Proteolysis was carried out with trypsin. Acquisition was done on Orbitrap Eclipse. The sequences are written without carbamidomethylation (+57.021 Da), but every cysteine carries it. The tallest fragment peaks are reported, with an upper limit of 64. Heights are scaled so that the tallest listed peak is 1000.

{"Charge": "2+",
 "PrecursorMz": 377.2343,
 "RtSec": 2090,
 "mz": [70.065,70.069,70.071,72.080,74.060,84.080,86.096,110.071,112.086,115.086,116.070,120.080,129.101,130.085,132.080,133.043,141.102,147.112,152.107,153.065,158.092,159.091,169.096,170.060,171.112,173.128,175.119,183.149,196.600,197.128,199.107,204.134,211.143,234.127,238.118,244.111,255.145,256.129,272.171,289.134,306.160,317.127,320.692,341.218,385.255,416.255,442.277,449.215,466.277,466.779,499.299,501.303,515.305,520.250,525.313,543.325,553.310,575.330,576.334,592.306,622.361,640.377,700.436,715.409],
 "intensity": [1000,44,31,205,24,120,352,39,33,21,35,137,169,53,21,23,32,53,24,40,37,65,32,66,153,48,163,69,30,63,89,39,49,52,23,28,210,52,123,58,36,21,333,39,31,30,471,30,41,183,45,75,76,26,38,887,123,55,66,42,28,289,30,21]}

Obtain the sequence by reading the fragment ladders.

The precursor at m/z 377.2343, charge 2+, has a neutral mass of 752.454 Da.

y ladder, starting at 19.018 for water plus a proton, read from the C-terminus:
y1 175.119: +156.101 = R
y2 272.171: +97.052 = P
y3 385.255: +113.084 = L/I
y4 442.277: +57.022 = G
y5 543.325: +101.048 = T
y6 640.377: +97.052 = P
From the end of the y ladder to the whole peptide (MH+): 113.08 = L/I

Answer: the peptide is LPTGLPR, with calculated mass 752.454 Da. The mass differences alone cannot distinguish L from I.

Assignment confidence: very strong, 99%
What each peak is: 70.065 = Imm-P | 74.060 = Imm-T | 86.096 = Imm-L/I | 112.086 = Imm-R-NH3 | 158.092 = y1-NH3 | 171.112 = GL internal | 175.119 = y1 | 183.149 = a2 | 199.107 = PT internal | 211.143 = b2 | 238.118 = PTG-H2O internal | 255.145 = y2-NH3 | 256.129 = PTG internal | 272.171 = y2 | 320.692 = y6++ | 385.255 = y3 | 442.277 = y4 | 525.313 = y5-H2O | 543.325 = y5 | 622.361 = y6-H2O | 640.377 = y6